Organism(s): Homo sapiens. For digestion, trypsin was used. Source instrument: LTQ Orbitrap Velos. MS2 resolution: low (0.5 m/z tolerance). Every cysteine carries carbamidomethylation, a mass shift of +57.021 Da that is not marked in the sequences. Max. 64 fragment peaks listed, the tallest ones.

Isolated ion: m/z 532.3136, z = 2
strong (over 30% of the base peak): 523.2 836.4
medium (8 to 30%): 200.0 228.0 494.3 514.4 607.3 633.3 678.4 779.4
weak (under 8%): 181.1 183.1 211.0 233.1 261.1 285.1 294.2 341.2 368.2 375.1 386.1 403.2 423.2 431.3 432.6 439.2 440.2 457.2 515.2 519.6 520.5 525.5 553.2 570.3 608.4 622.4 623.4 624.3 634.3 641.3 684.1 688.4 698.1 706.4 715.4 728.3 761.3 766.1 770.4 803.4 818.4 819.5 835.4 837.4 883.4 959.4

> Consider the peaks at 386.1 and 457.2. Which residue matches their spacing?
A residue mass of 71.0, that of alanine (A), matches the observed gap of 71.1.

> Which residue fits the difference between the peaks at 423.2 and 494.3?
The peaks are 71.1 apart, matching alanine (A) with residue mass 71.0.

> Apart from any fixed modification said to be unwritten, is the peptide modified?
Yes, namely a heavy SILAC label on R10.

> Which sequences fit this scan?
  NLGTALAELR[+6.0201] [secure, 99%]

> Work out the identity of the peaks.
181.1 y1+, 200.0 a2+, 228.0 b2+, 285.1 b3+, 294.2 y2+, 386.1 b4+, 423.2 y3+, 439.2 b5-H2O+, 457.2 b5+, 494.3 y4+, 523.2 precursor-H2O++, 553.2 b6-NH3+, 570.3 b6+, 607.3 y5+, 608.4 y5+ M+1, 624.3 b7-NH3+, 641.3 b7+, 678.4 y6+, 761.3 y7-H2O+, 770.4 b8+, 779.4 y7+, 818.4 y8-H2O+, 836.4 y8+, 837.4 y8+ M+1, 883.4 b9+